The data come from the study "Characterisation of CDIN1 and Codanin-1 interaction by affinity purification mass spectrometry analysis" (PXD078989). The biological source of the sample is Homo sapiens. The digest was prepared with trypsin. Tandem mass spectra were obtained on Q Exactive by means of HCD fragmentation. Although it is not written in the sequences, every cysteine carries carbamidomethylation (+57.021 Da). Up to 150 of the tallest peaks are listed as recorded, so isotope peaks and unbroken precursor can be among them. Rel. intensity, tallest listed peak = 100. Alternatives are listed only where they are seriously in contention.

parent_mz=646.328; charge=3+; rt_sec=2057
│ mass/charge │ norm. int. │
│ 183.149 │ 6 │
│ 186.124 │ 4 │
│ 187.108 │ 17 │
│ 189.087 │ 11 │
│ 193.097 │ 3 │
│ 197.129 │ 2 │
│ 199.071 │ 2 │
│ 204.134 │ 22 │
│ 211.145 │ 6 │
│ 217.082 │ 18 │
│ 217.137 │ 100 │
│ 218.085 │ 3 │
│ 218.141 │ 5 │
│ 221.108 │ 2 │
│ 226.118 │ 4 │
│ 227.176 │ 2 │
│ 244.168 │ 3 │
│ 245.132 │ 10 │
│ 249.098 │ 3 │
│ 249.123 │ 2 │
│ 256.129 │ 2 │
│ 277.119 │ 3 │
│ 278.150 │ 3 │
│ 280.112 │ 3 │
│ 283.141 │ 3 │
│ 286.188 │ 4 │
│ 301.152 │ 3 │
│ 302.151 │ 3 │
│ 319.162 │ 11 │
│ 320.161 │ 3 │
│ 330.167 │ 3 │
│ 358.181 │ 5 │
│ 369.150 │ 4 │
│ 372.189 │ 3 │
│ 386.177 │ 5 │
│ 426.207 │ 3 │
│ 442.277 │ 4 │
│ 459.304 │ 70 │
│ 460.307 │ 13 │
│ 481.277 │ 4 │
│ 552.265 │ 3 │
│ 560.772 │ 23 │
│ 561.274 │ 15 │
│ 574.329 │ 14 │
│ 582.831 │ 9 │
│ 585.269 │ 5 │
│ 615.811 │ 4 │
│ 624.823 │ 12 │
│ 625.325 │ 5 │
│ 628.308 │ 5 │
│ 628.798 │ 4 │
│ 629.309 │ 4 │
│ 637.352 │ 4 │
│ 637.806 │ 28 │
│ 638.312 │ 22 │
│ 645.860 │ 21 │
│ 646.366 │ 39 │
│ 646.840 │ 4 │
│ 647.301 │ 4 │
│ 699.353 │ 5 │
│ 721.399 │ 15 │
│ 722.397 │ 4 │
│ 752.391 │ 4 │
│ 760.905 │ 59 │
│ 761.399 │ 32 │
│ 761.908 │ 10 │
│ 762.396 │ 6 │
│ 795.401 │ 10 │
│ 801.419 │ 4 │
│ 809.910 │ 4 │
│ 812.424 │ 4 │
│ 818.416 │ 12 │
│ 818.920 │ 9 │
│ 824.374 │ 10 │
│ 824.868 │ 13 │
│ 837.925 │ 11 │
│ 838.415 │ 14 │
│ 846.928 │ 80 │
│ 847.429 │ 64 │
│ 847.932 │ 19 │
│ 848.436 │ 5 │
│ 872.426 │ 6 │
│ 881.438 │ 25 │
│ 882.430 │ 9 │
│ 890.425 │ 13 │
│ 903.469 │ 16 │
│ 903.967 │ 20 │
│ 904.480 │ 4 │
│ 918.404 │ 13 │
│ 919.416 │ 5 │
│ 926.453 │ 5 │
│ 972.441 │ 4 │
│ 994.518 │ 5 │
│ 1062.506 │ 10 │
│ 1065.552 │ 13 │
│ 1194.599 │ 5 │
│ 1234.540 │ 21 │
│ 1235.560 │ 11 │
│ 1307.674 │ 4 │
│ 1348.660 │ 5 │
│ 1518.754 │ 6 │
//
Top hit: MLGN[Deamidated]GRLEALCFDGVKR
ID confidence: 99%
Modified residues: deamidation on N4 | Intensity explained: 55% | Bonds covered: 12 of 16 | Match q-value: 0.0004 | Organism: Homo sapiens | Residues the ladder does not order: G5-R6, G14-R17
Assigned peaks: 217.137 (a2); 218.141 (a2 isotope); 245.132 (b2); 286.188 (y2-NH3); 302.151 (b3); 386.177 (GN[Deamidated]GR internal); 442.277 (y4-NH3); 459.304 (y4); 460.307 (y4 isotope); 574.329 (y5); 721.399 (y6); 722.397 (y6 isotope); 752.391 (y13-NH3^2); 760.905 (y13^2); 761.399 (y13^2 isotope); 809.910 (y14-NH3^2); 818.416 (y14^2); 818.920 (y14^2 isotope); 837.925 (y15-H2O^2); 838.415 (y15-NH3^2); 846.928 (y15^2); 847.429 (y15^2 isotope); 847.932 (y15^2 2nd isotope); 848.436 (y15^2 3rd isotope); 872.426 (b8); 881.438 (y7); 903.469 (y16^2); 903.967 (y16^2 isotope); 926.453 (b9-NH3); 994.518 (y8); 1065.552 (y9); 1194.599 (y10); 1307.674 (y11)